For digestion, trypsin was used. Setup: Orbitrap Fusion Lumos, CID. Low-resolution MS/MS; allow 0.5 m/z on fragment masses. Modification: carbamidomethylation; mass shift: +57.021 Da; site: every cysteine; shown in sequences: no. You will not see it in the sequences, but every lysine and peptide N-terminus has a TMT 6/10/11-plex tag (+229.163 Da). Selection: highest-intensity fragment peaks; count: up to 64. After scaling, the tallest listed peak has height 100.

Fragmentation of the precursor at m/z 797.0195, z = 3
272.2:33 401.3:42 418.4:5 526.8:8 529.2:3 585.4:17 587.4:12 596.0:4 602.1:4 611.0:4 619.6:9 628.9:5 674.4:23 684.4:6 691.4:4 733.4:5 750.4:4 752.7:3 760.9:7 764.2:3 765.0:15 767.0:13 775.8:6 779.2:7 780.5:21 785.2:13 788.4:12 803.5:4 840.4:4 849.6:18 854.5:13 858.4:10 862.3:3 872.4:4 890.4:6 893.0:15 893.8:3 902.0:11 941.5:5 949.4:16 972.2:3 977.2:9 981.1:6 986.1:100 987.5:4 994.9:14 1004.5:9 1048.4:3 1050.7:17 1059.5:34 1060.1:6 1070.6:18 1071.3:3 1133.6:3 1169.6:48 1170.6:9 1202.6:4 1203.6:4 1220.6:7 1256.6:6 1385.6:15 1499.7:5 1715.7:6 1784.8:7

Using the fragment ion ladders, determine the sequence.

With m/z 797.0195 and charge 3+, the precursor has a neutral mass of 2388.037 Da.

Take water plus a proton (19.018) as the start and read the y series from the C-terminus:
y2 272.2: +253.2 = a gap that fits P + R (order open)
y3 401.3: +129.1 = E
y4 587.4: +186.1 = W
y5 674.4: +87.0 = S
y6 803.5: +129.1 = E
y7 890.4: +86.9 = S
y8 1004.5: +114.1 = N
y9 1133.6: +129.1 = E
y10 1220.6: +87.0 = S
Mass difference, last y ion to MH+: 1168.4 = a gap, left open

b ladder as read from the N-terminus, with a proton (1.007) as the base:
b2 418.4: +417.4 = a gap that fits G + M, or S + T, after taking off the terminal +229.16 (order open)
b? 691.4: +273.0 = a gap that fits C(+57.02) + L/I, or S + W (order open)
b? 854.5: +163.1 = Y
b? 941.5: +87.0 = S
b? 1070.6: +129.1 = E
b? 1169.6: +99.0 = V
b? 1256.6: +87.0 = S
b? 1385.6: +129.0 = E
b? 1499.7: +114.1 = N
b? 1715.7: +216.0 = a gap that fits D + T, or E + S (order open)

These singly charged ions give only part of the sequence: (417.4 Da)(273.0 Da)YSEVSENSESWE(253.2 Da).

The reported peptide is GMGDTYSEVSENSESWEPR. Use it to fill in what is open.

The gap of 417.4 is (+229.16)-GM, calculated 417.225.
The gap of 273.0 is GDT, calculated 273.096.
The gap of 253.2 is PR, calculated 253.154.
Peptide mass: 2388.038 Da (calculated).

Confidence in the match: 99%
Peak identities:
ion	m/z
b16-H2O++ or y17++	986.1
b9+	1169.6
y3+	401.3
b17++	1059.5
y2+	272.2
y5+	674.4
b8+	1070.6
b14-H2O++	849.6
b9++	585.4
b17-H2O++	1050.7
y16-NH3++ or y16-H2O++	949.4
b15-H2O++	893.0
b11+	1385.6
b16++	994.9
b6+	854.5
b13-H2O++	785.2
y4+	587.4
b15++	902.0
b14++	858.4
b9+ M+1	1170.6
y8+	1004.5
y10+	1220.6
b15-H2O+	1784.8
y7+	890.4
b11-H2O++	684.4
b14+	1715.7
b10+	1256.6
b10++	628.9
b2+	418.4
b7+	941.5
b12+	1499.7
y8-NH3+	987.5
b12++	750.4
b5+	691.4
y10-NH3+	1203.6
y6+	803.5
y7-H2O+	872.4
y10++	611.0
y10-H2O+	1202.6
y9+	1133.6